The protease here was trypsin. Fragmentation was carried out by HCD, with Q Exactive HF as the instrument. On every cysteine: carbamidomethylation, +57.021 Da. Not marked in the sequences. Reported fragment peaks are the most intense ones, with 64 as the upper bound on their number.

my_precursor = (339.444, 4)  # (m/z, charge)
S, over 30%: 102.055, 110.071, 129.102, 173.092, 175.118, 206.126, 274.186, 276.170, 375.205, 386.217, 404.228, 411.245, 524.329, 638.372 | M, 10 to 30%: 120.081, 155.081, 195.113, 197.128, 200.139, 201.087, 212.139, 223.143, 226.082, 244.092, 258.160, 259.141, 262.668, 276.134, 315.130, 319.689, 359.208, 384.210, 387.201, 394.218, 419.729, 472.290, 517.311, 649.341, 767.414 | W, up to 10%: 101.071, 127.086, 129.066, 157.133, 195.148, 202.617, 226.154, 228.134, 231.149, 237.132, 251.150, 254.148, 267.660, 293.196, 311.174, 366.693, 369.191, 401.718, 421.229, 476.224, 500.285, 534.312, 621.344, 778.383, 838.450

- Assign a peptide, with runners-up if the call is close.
  - KFQLAENIHVR	very high

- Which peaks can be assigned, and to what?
  imm Q (101.07) | imm E (102.06) | imm H (110.07) | imm F (120.08) | int(AE-CO) (173.09) | y1 (175.12) | int(NI-CO) (200.14) | int(AE) (201.09) | b3++ (202.62) | y3++ (206.13) | int(EN-H2O) (226.08) | int(NI) (228.13) | int(HV) (237.13) | int(EN) (244.09) | int(IH) (251.15) | b2-H2O (258.16) | b2-NH3 (259.14) | y4++ (262.67) | y2 (274.19) | int(FQ) (276.13) | b2 (276.17) | y5-NH3++ (311.17) | int(AEN) (315.13) | y5++ (319.69) | y6-H2O++ (375.21) | y6++ (384.21) | b3-H2O (386.22) | b3-NH3 (387.20) | b10+++ (394.22) | b3 (404.23) | y3 (411.25) | y7++ (419.73) | b4-NH3 (500.29) | b4 (517.31) | y4 (524.33) | y5-NH3 (621.34) | y5 (638.37) | y6 (767.41) | y7 (838.45)

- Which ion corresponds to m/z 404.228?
  The ion observed at m/z 404.228 is b3. It represents the first 3 residues (KFQ), charge 1+.

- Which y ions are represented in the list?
  y1, y2, y3, y4, y5, y6 and y7.

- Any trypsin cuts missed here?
  Total missed: 1 (after K1).